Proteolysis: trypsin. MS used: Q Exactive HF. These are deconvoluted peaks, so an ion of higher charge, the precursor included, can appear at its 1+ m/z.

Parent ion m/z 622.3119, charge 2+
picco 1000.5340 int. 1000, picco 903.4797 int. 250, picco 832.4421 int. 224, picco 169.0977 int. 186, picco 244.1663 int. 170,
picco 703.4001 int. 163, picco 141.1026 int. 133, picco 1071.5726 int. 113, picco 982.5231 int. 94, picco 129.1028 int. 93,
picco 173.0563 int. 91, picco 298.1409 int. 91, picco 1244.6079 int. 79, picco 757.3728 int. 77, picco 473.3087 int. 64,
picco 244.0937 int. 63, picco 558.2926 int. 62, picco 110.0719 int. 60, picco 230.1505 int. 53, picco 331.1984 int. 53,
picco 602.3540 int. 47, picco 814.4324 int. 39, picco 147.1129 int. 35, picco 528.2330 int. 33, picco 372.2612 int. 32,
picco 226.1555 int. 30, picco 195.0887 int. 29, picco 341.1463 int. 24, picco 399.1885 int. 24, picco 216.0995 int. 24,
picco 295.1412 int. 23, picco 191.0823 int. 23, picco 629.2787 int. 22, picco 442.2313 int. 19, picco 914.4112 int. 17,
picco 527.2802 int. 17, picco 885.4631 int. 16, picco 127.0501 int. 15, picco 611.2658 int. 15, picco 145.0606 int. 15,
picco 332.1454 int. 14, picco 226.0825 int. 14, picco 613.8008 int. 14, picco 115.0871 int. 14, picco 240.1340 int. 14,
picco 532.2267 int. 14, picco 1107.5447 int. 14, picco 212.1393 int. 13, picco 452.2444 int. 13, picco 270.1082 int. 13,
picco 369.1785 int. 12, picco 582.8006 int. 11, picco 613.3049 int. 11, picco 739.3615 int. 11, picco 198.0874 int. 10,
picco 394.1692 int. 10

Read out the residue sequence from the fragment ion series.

The neutral mass is 1242.609 Da for the 2+ precursor at m/z 622.3119.

y series, read from the C-terminus, starting from water plus a proton (19.018):
y1 147.1129: +128.0951 = K
y2 244.1663: +97.0534 = P
y3 372.2612: +128.0949 = K
y4 473.3087: +101.0475 = T
y5 602.3540: +129.0453 = E
y6 703.4001: +101.0461 = T
y7 832.4421: +129.0420 = E
y8 903.4797: +71.0376 = A
y9 1000.5340: +97.0543 = P
y10 1071.5726: +71.0386 = A
Delta mass, final y ion to intact peptide (MH+): 172.04 = perhaps D + G (order unknown)

Reading the b ions from the N-terminus, with a proton (1.007) as the start:
b2 173.0563: +172.0490 = perhaps D + G (order unknown)
b3 244.0937: +71.0374 = A
b4 341.1463: +97.0526 = P

Together the steps give <gap 172.0490>APAETETKPK, with each open stretch written as its mass.

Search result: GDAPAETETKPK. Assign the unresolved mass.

172.0490: GD, 172.048 by calculation
Peptide mass: 1242.609 Da (calculated).

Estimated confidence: firm
Explained peaks: 129.1028 (y1-H2O), 141.1026 (int AP-CO), 145.0606 (a2), 147.1129 (y1), 169.0977 (int AP), 173.0563 (b2), 212.1393 (int TK-H2O), 216.0995 (a3), 226.0825 (b3-H2O), 226.1555 (y2-H2O), 230.1505 (int TK), 240.1340 (int APA), 244.0937 (b3), 244.1663 (y2), 298.1409 (int PAE), 332.1454 (int TET), 341.1463 (b4), 369.1785 (int APAE), 372.2612 (y3), 394.1692 (b5-H2O), 399.1885 (int PAET), 452.2444 (y8^2), 473.3087 (y4), 527.2802 (y10-H2O^2), 528.2330 (int PAETE), 602.3540 (y5), 613.3049 (precursor-H2O^2), 613.8008 (precursor-NH3^2), 629.2787 (int PAETET), 703.4001 (y6), 814.4324 (y7-H2O), 832.4421 (y7), 885.4631 (y8-H2O), 903.4797 (y8), 982.5231 (y9-H2O), 1000.5340 (y9), 1071.5726 (y10)